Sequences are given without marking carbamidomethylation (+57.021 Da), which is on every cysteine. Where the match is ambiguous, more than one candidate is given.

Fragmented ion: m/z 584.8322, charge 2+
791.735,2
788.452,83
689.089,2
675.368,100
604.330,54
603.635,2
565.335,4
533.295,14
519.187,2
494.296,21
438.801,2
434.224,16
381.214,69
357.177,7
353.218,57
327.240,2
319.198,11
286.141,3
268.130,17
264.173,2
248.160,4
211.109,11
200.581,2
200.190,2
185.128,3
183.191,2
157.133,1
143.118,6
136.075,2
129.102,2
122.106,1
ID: ID(-h2o)GILAAVDATK, probability 0.85; or anything else, probability 0.15
Modified residues: dehydration on D2 | Elemental formula: C52H89N13O17 | Monoisotopic mass: 1167.6499 Da | Error: -0.1 ppm | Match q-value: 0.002 | Measured neutral mass: 1167.650 Da | Order not shown by the fragments: I1-D2, T11-K12
Peak annotations:
791.735,2 "n/a"
788.452,83 "y8"
689.089,2 "n/a"
675.368,100 "y7"
604.330,54 "y6"
603.635,2 "n/a"
565.335,4 "b6"
533.295,14 "y5"
519.187,2 "n/a"
494.296,21 "b5"
438.801,2 "n/a"
434.224,16 "y4"
381.214,69 "b4"
357.177,7 "internal-AAVD"
353.218,57 "a4"
327.240,2 "n/a"
319.198,11 "y3"
286.141,3 "internal-AVD"
268.130,17 "b3"
264.173,2 "n/a"
248.160,4 "y2"
211.109,11 "b2"
200.581,2 "n/a"
200.190,2 "n/a"
185.128,3 "internal-LA"
183.191,2 "n/a"
157.133,1 "internal-LA-CO"
143.118,6 "n/a"
136.075,2 "n/a"
129.102,2 "y1-H2O"
122.106,1 "n/a"

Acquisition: Organisms in this study: Spodoptera frugiperda and Trichoplusia ni. Experimental condition: strain: High Five; material: cells; extract: tryptic peptides, high pH reversed-phase prefractionated; method: MaxQuant Andromeda peak list, HCD FTMS. For digestion, trypsin was used. The software merged each recognised isotope cluster into one peak at charge 1.